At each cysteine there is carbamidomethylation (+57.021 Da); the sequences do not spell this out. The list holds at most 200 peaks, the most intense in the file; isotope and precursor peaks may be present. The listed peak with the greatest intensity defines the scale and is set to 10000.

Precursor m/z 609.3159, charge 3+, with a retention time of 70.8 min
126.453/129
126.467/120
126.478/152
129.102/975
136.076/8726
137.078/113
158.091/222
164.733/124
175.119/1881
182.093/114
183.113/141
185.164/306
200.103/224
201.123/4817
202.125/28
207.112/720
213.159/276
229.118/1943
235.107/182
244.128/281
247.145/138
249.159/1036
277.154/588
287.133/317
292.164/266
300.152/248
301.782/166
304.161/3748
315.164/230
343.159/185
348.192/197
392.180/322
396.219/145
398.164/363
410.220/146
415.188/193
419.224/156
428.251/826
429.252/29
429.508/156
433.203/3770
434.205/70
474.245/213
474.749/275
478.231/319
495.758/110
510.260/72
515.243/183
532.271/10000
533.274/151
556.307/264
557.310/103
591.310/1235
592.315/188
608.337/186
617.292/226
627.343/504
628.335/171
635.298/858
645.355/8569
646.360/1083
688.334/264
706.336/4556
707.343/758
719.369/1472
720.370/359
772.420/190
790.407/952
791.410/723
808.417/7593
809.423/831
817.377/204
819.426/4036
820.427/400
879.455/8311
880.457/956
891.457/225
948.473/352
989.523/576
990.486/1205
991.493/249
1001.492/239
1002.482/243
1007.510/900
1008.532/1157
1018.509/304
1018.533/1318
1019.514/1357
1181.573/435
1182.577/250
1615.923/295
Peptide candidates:
1. DLYKDAIQAYLVEER, probability 99%
Molecular formula: C82H128N20O27 | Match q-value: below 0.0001 | Protein: t-SNARE coiled-coil homology domain-containing protein (SMACR_07823, A0A8S8ZLB6) | Observed mass: 1824.926 Da | Stretches of unproven order: D1-L2, K4-D5
Peak assignments:
136.08,Imm-Y
137.08,Imm-Y+i
158.09,y1-NH3
175.12,y1
185.16,internal LV-CO
200.10,internal QA
201.12,a2
202.13,a2+i
207.11,internal AY-CO
213.16,internal LV
229.12,b2
235.11,internal AY
244.13,internal KD
249.16,internal LY-CO
277.15,internal LY
287.13,y2-NH3
292.16,internal YK
304.16,y2
315.16,internal KDA
348.19,internal AYL
392.18,b3
410.22,b7(2+)
415.19,y3-H2O
428.25,internal KDAI
429.25,internal KDAI+i
433.20,y3
434.21,y3+i
474.25,b8(2+)
478.23,internal YKDA
515.24,y4-NH3
532.27,y4
533.27,y13(3+)
617.29,b5-H2O
627.34,y5-H2O
628.34,y5-NH3
635.30,b5
645.36,y5
646.36,y5+i
688.33,b6-H2O
706.34,b6
707.34,b6+i
790.41,y6-H2O
791.41,y6-H2O+i
808.42,y6
809.42,y6+i
819.43,b7
820.43,b7+i
879.46,y7
880.46,y7+i
990.49,y8-NH3
991.49,y8-NH3+i
1001.49,b9-NH3
1007.51,y8
1018.51,b9
1181.57,b10
1182.58,b10+i

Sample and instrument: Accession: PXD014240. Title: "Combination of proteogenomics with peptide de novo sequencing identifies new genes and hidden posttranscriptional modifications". Sample organism: Sordaria macrospora. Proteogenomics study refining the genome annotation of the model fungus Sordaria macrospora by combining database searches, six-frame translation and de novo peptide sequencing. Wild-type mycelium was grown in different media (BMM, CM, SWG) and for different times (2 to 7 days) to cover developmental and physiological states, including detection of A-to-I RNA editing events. Recorded for this sample: strain: R19027 (wild type); genotype: wild type; genome: PRJNA391581; material: mycelium; time: 7 days; medium: BMM liquid medium; method: trypsin digestion, pH 8. Digested with trypsin.